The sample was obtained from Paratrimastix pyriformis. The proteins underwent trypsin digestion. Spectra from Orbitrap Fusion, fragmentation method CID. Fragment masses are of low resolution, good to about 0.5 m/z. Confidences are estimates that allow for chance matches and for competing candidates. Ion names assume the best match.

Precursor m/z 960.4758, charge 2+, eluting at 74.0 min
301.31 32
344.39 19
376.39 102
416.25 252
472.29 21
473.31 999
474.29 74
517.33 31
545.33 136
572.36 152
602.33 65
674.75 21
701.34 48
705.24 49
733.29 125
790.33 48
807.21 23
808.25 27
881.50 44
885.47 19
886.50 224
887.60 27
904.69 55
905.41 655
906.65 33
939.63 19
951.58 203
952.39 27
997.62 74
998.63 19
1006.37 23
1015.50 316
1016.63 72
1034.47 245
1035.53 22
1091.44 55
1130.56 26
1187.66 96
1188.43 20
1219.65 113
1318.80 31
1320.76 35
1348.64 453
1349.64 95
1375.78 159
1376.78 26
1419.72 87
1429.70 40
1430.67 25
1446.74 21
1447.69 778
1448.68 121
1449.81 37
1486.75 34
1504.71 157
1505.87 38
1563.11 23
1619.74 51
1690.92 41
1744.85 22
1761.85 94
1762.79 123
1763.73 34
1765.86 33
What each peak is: y1 +K(+229.16) at 376.39; y2 +P at 473.31; y3 +V at 572.36; y4 +E at 701.34; y6 +GQ at 886.50; y7 +E at 1015.50; y8 +D at 1130.56; y9 +G at 1187.66; y10 +M at 1318.80; y11 +G at 1375.78; y12 +E at 1504.71; y13 +D at 1619.74; b1 +(+229.16)-A at 301.31; b2 +D at 416.25; b3 +E at 545.33; b4 +G at 602.33; b5 +M at 733.29; b6 +G at 790.33; b7 +D at 905.41; b8 +E at 1034.47; b9 +G at 1091.44; b10 +Q at 1219.65; b11 +E at 1348.64; b12 +V at 1447.69; y7-18 at 997.62; y12-18 at 1486.75; b12-18 at 1429.70; a3 at 517.33; a8 at 1006.37; a12 at 1419.72; prec-18^2+ at 951.58; y2 iso1 at 474.29; y6 iso1 at 887.60; y7 iso1 at 1016.63; b8 iso1 at 1035.53; b11 iso1 at 1349.64; y11 iso1 at 1376.78; b12 iso1 at 1448.68; y12 iso1 at 1505.87
Proposed peptide: (+229.16)-ADEGMGDEGQEVPK(+229.16) (prob. 0.99)
Modified residues: a TMT 6/10/11-plex tag on the N-terminus and a TMT 6/10/11-plex tag on K14; Chemical formula: C74[13C]8H132N18[15N]2O30S; Mass error: +1.2 ppm; Intensity explained: 88%; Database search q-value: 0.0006; Source protein: protein disulfide-isomerase (PAPYR_2003, A0ABQ8UVN5); Order taken from the database: none